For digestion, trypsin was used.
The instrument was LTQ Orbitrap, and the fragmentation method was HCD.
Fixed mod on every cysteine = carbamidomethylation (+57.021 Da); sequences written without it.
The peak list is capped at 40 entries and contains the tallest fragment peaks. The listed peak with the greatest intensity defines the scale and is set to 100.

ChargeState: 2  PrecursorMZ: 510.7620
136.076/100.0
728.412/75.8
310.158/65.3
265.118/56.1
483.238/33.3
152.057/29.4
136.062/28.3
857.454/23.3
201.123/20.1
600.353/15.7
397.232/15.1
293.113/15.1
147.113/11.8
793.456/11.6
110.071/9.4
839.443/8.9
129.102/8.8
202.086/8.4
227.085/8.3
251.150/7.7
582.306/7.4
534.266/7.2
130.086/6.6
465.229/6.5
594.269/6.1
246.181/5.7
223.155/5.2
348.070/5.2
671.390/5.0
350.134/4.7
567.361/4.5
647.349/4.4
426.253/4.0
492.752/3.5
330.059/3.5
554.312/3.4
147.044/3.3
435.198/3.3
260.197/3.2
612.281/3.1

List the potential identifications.
YEGAK(bio)VK [high, 90%]

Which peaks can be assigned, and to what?
147.113	y1
246.181	y2
600.353	y3
671.390	y4
728.412	y5
857.454	y6
293.113	b2
350.134	b3
129.102	y1-18
130.086	y1-17
839.443	y6-18
265.118	a2
483.238	GAK(bio) internal
582.306	GAK(bio)V internal
612.281	EGAK(bio) internal
136.076	immonium Y